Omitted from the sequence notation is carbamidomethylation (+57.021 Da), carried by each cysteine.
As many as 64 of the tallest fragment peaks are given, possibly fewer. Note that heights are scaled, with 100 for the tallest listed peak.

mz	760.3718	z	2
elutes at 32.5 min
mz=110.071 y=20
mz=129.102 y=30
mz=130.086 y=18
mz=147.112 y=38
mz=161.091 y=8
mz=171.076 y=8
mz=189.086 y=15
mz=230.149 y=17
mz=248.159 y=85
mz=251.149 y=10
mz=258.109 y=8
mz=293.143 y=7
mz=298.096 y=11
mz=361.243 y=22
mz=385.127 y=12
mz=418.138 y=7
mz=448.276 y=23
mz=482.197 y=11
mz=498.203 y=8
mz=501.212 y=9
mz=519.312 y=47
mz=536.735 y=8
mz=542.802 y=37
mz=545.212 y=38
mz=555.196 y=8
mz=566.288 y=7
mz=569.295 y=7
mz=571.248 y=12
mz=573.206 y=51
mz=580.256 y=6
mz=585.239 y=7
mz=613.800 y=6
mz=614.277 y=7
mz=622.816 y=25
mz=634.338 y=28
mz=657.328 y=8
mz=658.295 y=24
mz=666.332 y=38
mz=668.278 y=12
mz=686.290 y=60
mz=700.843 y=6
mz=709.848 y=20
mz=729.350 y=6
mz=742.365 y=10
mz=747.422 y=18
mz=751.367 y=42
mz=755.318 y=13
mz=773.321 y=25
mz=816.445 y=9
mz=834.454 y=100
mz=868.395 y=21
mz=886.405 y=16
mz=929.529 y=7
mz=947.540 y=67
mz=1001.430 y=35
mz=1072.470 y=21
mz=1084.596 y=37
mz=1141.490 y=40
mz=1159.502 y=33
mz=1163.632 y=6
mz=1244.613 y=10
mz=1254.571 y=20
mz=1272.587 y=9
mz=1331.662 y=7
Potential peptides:
  TSSCHLSIDASLTK [99%]
PTMs: only the fixed ones; Precursor mass error: -3.8 ppm; Matched intensity: 93%; Residues whose order the peaks leave open: none
Annotated peaks:
Imm-H: 110.071
y(1)-H2O: 129.102
y(1)-NH3: 130.086
y(1): 147.112
a(2): 161.091
b(2)-H2O: 171.076
b(2): 189.086
y(2)-H2O: 230.149
y(2): 248.159
int HL: 251.149
b(3)-H2O: 258.109
int CH: 298.096
y(3): 361.243
int SCH: 385.127
b(4)-H2O: 418.138
y(4): 448.276
y(5): 519.312
b(10)++: 536.735
y(10)++: 542.802
a(5): 545.212
b(5)-H2O: 555.196
b(11)-H2O++: 571.248
b(5): 573.206
b(11)++: 580.256
y(11)++: 622.816
y(6): 634.338
y(12)-H2O++: 657.328
a(6): 658.295
y(12)++: 666.332
b(6)-H2O: 668.278
b(6): 686.290
y(13)-H2O++: 700.843
y(13)++: 709.848
y(7): 747.422
parent-H2O++: 751.367
b(7)-H2O: 755.318
b(7): 773.321
y(8)-H2O: 816.445
y(8): 834.454
b(8)-H2O: 868.395
b(8): 886.405
y(9)-H2O: 929.529
y(9): 947.540
b(9): 1001.430
b(10): 1072.470
y(10): 1084.596
b(11)-H2O: 1141.490
b(11): 1159.502
b(12)-H2O: 1254.571
b(12): 1272.587
y(12): 1331.662

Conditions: Sample conditions: run type: standard. The method of fragmentation was HCD. The sample consists of synthetic peptides.